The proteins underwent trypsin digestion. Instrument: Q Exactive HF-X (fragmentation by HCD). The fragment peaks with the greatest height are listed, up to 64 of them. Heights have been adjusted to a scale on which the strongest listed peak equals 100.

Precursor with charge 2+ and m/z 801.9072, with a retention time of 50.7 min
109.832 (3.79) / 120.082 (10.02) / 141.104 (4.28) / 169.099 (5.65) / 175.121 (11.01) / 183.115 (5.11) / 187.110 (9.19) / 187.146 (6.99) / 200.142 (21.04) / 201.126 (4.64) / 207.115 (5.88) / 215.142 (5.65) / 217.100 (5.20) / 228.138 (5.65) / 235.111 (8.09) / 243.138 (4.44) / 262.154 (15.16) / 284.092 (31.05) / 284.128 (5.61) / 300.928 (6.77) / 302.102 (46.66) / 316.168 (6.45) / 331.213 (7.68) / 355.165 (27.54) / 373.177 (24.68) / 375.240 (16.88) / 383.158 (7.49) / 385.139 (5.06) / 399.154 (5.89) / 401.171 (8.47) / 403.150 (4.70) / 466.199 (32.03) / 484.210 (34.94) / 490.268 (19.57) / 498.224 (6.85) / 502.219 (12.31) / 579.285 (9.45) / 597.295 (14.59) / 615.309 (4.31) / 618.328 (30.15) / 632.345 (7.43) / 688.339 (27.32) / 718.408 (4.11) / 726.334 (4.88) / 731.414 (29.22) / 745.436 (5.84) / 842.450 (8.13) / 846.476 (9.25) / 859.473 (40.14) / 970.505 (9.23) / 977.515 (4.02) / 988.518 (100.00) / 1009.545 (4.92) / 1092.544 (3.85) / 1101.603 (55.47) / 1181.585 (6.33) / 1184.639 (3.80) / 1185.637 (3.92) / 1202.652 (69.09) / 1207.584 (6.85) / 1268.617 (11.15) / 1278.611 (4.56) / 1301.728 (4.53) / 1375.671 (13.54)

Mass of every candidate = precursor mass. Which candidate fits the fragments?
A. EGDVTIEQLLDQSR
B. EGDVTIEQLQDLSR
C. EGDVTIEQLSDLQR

B (EGDVTIEQLQDLSR). The counts of b and y ions that match are 13 for A, 15 for B and 12 for C.

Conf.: very likely, 90%
Annotation: 175.121 y1; 262.154 y2; 375.240 y3; 490.268 y4; 618.328 y5; 731.414 y6; 859.473 y7; 988.518 y8; 1101.603 y9; 1202.652 y10; 1301.728 y11; 302.102 b3; 401.171 b4; 502.219 b5; 615.309 b6; 842.450 y7-NH3; 970.505 y8-H2O; 1184.639 y10-H2O; 284.092 b3-H2O; 383.158 b4-H2O; 484.210 b5-H2O; 597.295 b6-H2O; 726.334 b7-H2O; 373.177 a4; 183.115 int VT-H2O; 187.146 int TI-CO; 201.126 int VT; 215.142 int TI; 243.138 int IE; 1185.637 y10-H2O M+1